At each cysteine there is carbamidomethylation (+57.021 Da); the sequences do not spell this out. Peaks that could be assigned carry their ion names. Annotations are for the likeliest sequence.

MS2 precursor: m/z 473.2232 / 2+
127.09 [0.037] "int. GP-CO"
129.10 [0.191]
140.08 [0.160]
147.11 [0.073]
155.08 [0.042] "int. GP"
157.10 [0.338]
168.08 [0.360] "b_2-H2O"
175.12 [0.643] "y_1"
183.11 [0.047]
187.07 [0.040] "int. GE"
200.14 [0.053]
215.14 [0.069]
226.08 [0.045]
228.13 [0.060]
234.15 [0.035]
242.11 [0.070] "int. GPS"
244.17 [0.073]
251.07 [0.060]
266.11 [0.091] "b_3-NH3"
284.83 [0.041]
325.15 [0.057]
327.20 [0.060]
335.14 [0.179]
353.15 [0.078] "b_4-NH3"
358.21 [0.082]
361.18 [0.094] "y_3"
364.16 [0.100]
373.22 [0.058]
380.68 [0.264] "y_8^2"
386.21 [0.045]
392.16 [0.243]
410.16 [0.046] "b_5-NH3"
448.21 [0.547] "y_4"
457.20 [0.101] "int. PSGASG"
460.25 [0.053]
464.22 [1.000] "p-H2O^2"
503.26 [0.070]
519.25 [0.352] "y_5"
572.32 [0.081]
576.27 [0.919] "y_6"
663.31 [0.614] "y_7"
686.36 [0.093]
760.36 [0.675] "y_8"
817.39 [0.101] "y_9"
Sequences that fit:
1. QGPSGASGER [secure]
Mods: none; Chemical formula: C36H60N14O16; Monoisotopic mass: 944.4312 Da; Precursor error: +0.7 ppm; Matched intensity: 72%; Bond coverage: 8 of 9; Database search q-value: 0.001; Protein match: Collagen alpha-1(I) chain (COL1A1, P02452); Protein positions: 985-994; Species: Homo sapiens; Order taken from the database: G8-E9

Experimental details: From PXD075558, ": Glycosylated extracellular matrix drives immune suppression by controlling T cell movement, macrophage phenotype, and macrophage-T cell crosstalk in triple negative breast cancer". Origin (species): Homo sapiens. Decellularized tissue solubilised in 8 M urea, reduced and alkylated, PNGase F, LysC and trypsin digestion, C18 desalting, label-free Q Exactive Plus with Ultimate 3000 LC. Enzymatic digestion was performed using trypsin.